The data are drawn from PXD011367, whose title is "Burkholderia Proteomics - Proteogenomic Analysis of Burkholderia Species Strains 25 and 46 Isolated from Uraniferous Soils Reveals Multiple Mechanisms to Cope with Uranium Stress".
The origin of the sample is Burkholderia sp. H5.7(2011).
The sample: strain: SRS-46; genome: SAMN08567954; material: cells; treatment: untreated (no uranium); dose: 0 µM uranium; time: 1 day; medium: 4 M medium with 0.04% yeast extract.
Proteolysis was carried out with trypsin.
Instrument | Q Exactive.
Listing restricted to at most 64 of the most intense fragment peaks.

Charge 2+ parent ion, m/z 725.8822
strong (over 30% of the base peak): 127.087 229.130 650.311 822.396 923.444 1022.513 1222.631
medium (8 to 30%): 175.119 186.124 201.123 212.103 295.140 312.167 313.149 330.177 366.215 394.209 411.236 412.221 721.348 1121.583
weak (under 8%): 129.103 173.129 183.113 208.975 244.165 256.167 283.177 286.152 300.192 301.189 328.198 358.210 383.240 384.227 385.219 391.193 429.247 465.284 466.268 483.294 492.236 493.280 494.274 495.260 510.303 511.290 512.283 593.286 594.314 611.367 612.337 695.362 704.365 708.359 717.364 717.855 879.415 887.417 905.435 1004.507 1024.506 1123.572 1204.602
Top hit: GK(+43.01)TVVTTAGTTSER, probability 0.85 or something else, probability 0.15
Mods: carbamylation on K2; Theoretical neutral mass: 1449.7423 Da; Precursor mass error: +5.2 ppm; Bonds covered: 10 of 13; Order not fixed by the main ion series: G1-K2, S12-E13
Fragment assignments: int. TV-CO = 173.129 | y1 = 175.119 | int. TV-H2O = 183.113 | int. TV = 201.123 | b2-NH3 = 212.103 | b2 = 229.130 | y2-H2O = 286.152 | int. TVV = 300.192 | b3-H2O = 312.167 | b3-NH3 = 313.149 | b3 = 330.177 | y3 = 391.193 | b4-H2O = 411.236 | b4-NH3 = 412.221 | b4 = 429.247 | b5-H2O = 510.303 | b5-NH3 = 511.290 | y5 = 593.286 | b6-NH3 = 612.337 | y6 = 650.311 | p-NH3++ = 717.364 | y7 = 721.348 | y8 = 822.396 | y9-H2O = 905.435 | y9 = 923.444 | y10-H2O = 1004.507 | y10 = 1022.513 | y11 = 1121.583 | y12 = 1222.631